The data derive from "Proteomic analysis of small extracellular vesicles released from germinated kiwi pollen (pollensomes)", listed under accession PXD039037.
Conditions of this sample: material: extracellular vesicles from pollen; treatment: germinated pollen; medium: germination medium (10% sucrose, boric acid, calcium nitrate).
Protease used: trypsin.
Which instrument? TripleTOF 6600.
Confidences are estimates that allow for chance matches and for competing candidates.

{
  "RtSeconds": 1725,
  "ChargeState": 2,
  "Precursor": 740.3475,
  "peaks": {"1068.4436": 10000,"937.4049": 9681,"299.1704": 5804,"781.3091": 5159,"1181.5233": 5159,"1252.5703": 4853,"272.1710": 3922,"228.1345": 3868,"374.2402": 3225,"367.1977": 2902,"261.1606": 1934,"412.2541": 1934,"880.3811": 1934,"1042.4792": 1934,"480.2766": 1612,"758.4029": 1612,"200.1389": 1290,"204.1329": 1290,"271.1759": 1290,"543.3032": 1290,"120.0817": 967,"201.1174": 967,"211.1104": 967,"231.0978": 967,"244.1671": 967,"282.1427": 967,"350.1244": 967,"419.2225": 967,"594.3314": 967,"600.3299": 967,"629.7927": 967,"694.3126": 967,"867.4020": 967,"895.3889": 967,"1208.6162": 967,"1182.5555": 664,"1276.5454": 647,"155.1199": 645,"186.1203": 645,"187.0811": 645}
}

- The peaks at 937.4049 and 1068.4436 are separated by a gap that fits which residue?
  A residue mass of 131.0405, that of methionine (M), matches the observed gap of 131.0387.

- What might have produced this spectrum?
  NLALMGVSC[Carbamidomethyl]DSQGK
Chance of being right: 0.99
Also possible: -

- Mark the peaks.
  200.1389 -> a(2), 204.1329 -> y(2), 211.1104 -> b(2)-NH3, 228.1345 -> b(2), 271.1759 -> a(3), 282.1427 -> b(3)-NH3, 299.1704 -> b(3), 412.2541 -> b(4), 419.2225 -> y(4), 543.3032 -> b(5), 781.3091 -> y(7), 880.3811 -> y(8), 937.4049 -> y(9), 1068.4436 -> y(10), 1181.5233 -> y(11), 1252.5703 -> y(12), 1276.5454 -> b(12)

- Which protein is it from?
  E1 ubiquitin-activating enzyme (CEY00_Acc25796, A0A2R6PPP0), residues 629 to 642.